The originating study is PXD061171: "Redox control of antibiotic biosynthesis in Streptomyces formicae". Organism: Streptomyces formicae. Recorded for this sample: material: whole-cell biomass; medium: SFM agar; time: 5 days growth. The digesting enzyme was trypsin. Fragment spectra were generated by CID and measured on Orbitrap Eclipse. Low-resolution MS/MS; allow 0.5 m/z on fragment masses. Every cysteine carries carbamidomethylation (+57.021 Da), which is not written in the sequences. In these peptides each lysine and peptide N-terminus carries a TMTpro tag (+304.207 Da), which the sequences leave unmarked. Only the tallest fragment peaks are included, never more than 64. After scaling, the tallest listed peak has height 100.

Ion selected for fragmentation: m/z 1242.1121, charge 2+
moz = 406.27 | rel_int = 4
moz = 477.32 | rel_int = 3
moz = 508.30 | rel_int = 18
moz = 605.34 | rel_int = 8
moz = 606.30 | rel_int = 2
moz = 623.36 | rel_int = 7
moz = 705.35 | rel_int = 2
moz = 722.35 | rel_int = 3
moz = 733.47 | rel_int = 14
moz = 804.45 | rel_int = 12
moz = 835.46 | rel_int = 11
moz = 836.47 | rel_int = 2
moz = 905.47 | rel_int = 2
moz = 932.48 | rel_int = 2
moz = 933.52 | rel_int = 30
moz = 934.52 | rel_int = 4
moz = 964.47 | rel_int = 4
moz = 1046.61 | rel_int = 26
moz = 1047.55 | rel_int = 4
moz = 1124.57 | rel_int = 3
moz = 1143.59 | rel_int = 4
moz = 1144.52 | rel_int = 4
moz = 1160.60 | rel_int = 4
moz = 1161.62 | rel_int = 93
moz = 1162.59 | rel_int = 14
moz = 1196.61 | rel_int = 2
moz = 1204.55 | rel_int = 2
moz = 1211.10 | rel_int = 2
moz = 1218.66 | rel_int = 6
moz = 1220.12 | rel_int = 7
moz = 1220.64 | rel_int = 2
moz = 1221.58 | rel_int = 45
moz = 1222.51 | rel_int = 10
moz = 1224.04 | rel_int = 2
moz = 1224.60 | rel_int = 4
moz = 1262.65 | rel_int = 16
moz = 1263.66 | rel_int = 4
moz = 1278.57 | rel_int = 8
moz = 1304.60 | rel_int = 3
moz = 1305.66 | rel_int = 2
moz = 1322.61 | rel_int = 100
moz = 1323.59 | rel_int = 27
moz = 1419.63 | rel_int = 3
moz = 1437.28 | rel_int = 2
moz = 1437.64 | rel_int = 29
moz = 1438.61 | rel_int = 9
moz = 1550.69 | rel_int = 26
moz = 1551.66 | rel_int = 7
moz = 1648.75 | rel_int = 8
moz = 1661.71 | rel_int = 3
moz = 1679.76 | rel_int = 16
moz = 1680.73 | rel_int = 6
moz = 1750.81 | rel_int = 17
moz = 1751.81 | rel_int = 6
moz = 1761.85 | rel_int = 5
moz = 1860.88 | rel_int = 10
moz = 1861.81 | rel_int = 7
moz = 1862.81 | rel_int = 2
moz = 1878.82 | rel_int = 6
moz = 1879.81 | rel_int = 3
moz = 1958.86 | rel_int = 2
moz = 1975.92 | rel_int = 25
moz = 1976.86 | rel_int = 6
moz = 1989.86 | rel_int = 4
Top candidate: TAQQAEIDTPCELVDFWR, probability 99%
Modified residues: only the fixed ones | Calculated mass: 2482.2123 Da | Mass error: -1.1 ppm | Matched intensity: 92% | Backbone bonds with an ion: 15 of 17 | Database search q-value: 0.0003 | Neutral mass: 2482.210 Da | Order taken from the database: F16-R18
Fragment assignments: 1322.61 y10; 1161.62 b8; 1221.58 y9; 933.52 b6; 1437.64 y11; 1323.59 y10 isotope; 1046.61 b7; 1550.69 y12; 1975.92 b15; 508.30 y3; 1750.81 y14; 1679.76 y13; 1262.65 b9; 733.47 b4; 1162.59 b8 isotope; 804.45 b5; 835.46 y6; 1860.88 b14; 1222.51 y9 isotope; 1438.61 y11 isotope; 605.34 b3; 1648.75 b12; 1551.66 y12 isotope; 623.36 y4; 1751.81 y14 isotope; 1680.73 y13 isotope; 1878.82 y15; 1976.86 b15 isotope; 1761.85 b13; 1143.59 b8-H2O; 1047.55 b7 isotope; 934.52 b6 isotope; 1989.86 y16-NH3; 1263.66 b9 isotope; 406.27 b1; 964.47 y7; 1661.71 y13-H2O; 1304.60 y10-H2O; 477.32 b2; 722.35 y5; 1419.63 y11-H2O; 1879.81 y15 isotope; 1124.57 y8; 905.47 a6; 1958.86 b15-NH3; 836.47 y6 isotope; 1204.55 y9-NH3